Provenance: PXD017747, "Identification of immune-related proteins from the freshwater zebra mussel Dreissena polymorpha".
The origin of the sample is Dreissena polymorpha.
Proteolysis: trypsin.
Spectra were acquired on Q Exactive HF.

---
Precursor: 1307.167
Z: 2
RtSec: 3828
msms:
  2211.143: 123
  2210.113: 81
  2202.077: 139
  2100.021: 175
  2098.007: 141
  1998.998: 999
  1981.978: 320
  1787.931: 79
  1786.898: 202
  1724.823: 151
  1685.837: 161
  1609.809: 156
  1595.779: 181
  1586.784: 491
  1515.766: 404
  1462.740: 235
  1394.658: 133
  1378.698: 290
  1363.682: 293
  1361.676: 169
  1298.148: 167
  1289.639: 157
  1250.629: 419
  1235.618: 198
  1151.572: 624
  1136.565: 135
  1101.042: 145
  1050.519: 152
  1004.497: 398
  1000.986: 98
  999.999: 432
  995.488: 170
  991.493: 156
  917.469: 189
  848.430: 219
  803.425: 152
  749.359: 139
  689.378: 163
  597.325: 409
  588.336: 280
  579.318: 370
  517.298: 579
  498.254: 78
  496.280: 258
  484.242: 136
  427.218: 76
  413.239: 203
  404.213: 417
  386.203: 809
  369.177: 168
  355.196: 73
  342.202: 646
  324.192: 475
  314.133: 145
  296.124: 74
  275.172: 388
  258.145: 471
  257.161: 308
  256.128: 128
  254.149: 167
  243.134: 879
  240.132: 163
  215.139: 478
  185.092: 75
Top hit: EIVATTPDTVAHQVFSNNTAIEQK
Confidence in the match: firm
Modified residues: none | Molecular formula: C113H181N31O40 | Cleavages seen: 20 of 23 | Observed mass: 2612.319 Da | Residues the ladder does not order: E1-I2, P7-D8, Q23-K24
Interpreted peaks: 275.172: y_2+ | 404.213: y_3+ | 517.298: y_4+ | 588.336: y_5+ | 689.378: y_6+ | 803.425: y_7+ | 917.469: y_8+ | 1004.497: y_9+ | 1151.572: y_10+ | 1250.629: y_11+ | 1378.698: y_12+ | 1515.766: y_13+ | 1586.784: y_14+ | 1685.837: y_15+ | 1786.898: y_16+ | 1998.998: y_18+ | 999.999: y_18++ | 2100.021: y_19+ | 1050.519: y_19++ | 1101.042: y_20++ | 1136.565: y_21++ | 243.134: b_2+ | 342.202: b_3+ | 413.239: b_4+ | 1235.618: b_12+ | 1363.682: b_13+ | 1462.740: b_14+ | 1609.809: b_15+ | 2210.113: b_21+ | 257.161: y_2-H2O+ | 258.145: y_2-NH3+ | 386.203: y_3-H2O+ | 1361.676: y_12-NH3+ | 1981.978: y_18-NH3+ | 991.493: y_18-NH3++ | 324.192: b_3-H2O+ | 496.280: b_5-H2O+ | 597.325: b_6-H2O+ | 215.139: a_2+ | 1298.148: prec-H2O++ | 296.124: int. TPD-H2O | 314.133: int. TPD | 484.242: int. PDTVA